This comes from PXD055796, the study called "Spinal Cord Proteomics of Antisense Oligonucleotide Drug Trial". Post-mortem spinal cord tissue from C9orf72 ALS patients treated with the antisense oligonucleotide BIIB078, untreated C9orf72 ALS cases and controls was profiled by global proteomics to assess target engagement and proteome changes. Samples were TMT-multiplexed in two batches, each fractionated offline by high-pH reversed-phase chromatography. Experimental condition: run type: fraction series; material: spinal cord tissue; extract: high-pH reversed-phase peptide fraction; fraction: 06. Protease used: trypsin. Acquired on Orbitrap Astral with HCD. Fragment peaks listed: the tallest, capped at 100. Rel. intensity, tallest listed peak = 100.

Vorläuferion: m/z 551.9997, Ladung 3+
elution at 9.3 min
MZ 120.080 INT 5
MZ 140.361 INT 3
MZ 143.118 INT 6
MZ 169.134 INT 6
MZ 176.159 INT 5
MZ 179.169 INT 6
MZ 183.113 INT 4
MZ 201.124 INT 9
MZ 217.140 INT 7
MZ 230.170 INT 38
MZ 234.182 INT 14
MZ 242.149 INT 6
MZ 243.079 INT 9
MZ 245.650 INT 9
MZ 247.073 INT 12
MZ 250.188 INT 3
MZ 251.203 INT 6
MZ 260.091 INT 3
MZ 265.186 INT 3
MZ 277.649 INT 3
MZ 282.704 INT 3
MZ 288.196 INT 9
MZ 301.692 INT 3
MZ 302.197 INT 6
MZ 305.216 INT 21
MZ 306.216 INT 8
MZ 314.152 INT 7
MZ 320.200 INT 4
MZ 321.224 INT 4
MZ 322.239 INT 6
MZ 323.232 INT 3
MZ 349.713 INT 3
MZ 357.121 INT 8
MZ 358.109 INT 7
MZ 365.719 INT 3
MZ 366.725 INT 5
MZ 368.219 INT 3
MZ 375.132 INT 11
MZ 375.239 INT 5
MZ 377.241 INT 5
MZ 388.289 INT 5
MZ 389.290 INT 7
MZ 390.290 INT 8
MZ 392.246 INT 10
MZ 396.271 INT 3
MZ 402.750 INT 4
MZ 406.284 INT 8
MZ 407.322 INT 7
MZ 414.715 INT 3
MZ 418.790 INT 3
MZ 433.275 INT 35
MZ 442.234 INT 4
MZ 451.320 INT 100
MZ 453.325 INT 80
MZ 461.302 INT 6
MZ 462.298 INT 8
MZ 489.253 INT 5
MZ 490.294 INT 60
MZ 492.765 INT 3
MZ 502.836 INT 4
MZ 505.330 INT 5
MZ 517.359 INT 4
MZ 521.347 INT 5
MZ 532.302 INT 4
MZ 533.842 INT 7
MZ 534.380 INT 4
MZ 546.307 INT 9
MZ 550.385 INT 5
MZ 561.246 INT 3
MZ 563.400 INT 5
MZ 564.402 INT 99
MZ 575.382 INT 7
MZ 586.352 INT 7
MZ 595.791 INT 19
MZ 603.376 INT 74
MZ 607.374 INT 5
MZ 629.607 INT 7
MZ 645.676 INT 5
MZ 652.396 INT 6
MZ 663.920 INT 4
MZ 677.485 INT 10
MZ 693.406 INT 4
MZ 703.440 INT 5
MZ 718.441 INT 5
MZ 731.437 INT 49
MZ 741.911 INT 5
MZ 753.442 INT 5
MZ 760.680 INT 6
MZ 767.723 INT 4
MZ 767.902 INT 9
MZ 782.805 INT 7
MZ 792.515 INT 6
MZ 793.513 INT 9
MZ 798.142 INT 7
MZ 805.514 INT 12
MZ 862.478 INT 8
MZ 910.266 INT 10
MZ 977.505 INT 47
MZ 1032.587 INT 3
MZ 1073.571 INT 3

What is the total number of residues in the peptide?
Peptide length = 9 residues.

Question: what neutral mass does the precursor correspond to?
Take the m/z, subtract 1.00728, multiply what remains by 3, and you get 1652.977 Da.

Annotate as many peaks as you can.
y1	451.320
y2	564.402
b3	603.376
b2	490.294
b4	731.437
b6	977.505
b1	433.275
tag ion	305.216
MD internal	247.073
QMD internal	375.132
y3	677.485
a2	462.298
b5	862.478
a3	575.382
b3-NH3	586.352
LQ internal	242.149
y4	792.515
a4	703.440
y2^2+	282.704
b7-NH3	1073.571

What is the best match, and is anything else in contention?
1) [+304.2071]-QGLQMDILK[+304.2071] (99%)

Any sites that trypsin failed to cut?
Zero.